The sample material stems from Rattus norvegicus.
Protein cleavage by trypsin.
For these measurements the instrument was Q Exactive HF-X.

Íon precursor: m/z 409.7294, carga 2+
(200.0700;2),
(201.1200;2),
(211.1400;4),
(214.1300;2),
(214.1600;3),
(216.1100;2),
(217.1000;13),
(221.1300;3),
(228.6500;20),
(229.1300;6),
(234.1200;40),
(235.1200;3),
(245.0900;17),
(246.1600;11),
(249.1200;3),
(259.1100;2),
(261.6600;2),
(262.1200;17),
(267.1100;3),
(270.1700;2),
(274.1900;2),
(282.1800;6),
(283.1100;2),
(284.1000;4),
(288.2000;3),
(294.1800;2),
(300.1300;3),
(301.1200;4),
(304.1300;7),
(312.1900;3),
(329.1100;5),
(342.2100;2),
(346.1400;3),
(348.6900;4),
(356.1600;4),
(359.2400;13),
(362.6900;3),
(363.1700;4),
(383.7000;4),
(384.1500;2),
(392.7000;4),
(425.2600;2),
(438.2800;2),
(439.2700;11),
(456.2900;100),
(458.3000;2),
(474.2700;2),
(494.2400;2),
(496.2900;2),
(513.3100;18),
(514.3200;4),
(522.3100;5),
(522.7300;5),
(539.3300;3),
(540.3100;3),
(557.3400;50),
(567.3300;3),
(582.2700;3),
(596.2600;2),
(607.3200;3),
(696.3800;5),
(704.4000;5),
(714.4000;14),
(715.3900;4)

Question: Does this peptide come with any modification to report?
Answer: Modifications to report: none.

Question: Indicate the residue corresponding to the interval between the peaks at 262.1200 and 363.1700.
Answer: A difference of 101.0500 is observed; it matches threonine (T), residue mass 101.0477.

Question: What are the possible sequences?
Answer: NFTPLAR
P(correct): 99%

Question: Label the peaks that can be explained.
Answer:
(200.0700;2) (n/a),
(201.1200;2) (n/a),
(211.1400;4) (n/a),
(214.1300;2) (n/a),
(214.1600;3) (n/a),
(216.1100;2) (n/a),
(217.1000;13) (n/a),
(221.1300;3) (n/a),
(228.6500;20) (y4++),
(229.1300;6) (y2-NH3),
(234.1200;40) (a2),
(235.1200;3) (n/a),
(245.0900;17) (b2-NH3),
(246.1600;11) (y2),
(249.1200;3) (n/a),
(259.1100;2) (n/a),
(261.6600;2) (n/a),
(262.1200;17) (b2),
(267.1100;3) (n/a),
(270.1700;2) (y5-H2O++),
(274.1900;2) (n/a),
(282.1800;6) (int PLA),
(283.1100;2) (n/a),
(284.1000;4) (n/a),
(288.2000;3) (n/a),
(294.1800;2) (int TPL-H2O),
(300.1300;3) (n/a),
(301.1200;4) (n/a),
(304.1300;7) (n/a),
(312.1900;3) (int TPL),
(329.1100;5) (n/a),
(342.2100;2) (y3-NH3),
(346.1400;3) (b3-NH3),
(348.6900;4) (n/a),
(356.1600;4) (n/a),
(359.2400;13) (y3),
(362.6900;3) (n/a),
(363.1700;4) (b3),
(383.7000;4) (n/a),
(384.1500;2) (n/a),
(392.7000;4) (n/a),
(425.2600;2) (n/a),
(438.2800;2) (y4-H2O),
(439.2700;11) (y4-NH3),
(456.2900;100) (y4),
(458.3000;2) (n/a),
(474.2700;2) (n/a),
(494.2400;2) (n/a),
(496.2900;2) (n/a),
(513.3100;18) (n/a),
(514.3200;4) (n/a),
(522.3100;5) (n/a),
(522.7300;5) (n/a),
(539.3300;3) (y5-H2O),
(540.3100;3) (y5-NH3),
(557.3400;50) (y5),
(567.3300;3) (n/a),
(582.2700;3) (n/a),
(596.2600;2) (n/a),
(607.3200;3) (n/a),
(696.3800;5) (n/a),
(704.4000;5) (y6),
(714.4000;14) (n/a),
(715.3900;4) (n/a)